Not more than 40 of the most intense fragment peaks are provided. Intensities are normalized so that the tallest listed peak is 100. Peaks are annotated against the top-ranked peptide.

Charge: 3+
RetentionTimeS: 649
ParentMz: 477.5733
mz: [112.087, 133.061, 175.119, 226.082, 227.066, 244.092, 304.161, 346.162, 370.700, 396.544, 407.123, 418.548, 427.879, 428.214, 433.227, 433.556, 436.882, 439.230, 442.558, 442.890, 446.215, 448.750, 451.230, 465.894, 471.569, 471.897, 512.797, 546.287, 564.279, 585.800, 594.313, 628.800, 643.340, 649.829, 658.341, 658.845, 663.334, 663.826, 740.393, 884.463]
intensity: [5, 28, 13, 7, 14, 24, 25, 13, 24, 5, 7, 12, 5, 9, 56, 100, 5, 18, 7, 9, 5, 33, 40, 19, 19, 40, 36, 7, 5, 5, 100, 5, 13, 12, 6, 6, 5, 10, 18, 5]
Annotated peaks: 175.119 y1 +R, 304.161 y2 +E, 546.287 y4 +LE, 643.340 y5 +P, 740.393 y6 +P, 370.700 y6²⁺, 448.750 y7²⁺ +R, 512.797 y8²⁺ +K, 594.313 y9²⁺ +M(diox), 396.544 y9³⁺, 658.341 y10²⁺ +Q, 439.230 y10³⁺, 244.092 b2 +DQ, 407.123 b3 +M(diox), 346.162 b5²⁺ +KR, 564.279 b9²⁺, 628.800 b10²⁺ +E, 585.800 y9-NH3²⁺, 649.829 y10-NH3²⁺, 226.082 b2-H2O, 227.066 b2-NH3, 471.569 p-H2O³⁺, 471.897 p-NH3³⁺, 112.087 Imm-R-NH3, 658.845 y10²⁺ M+1
Best hit: DQM(diox)KRPPLEER
Confidence: 0.90
Modified residues: dioxidation on M3 | Chemical formula: C58H99N19O21S | Theoretical neutral mass: 1429.6984 Da | Intensity explained: 59% | Bond coverage: 9 of 10 | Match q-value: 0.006 | Taxon: Escherichia coli | Measured neutral mass: 1429.698 Da | Order not fixed by the main ion series: L8-E9

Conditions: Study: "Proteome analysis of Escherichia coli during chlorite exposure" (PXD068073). Material from Escherichia coli was analysed. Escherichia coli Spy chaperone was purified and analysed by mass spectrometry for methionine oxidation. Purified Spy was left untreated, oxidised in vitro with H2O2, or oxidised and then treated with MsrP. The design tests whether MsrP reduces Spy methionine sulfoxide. The protein sample was treated with trypsin for digestion. Instrument used: Orbitrap Astral.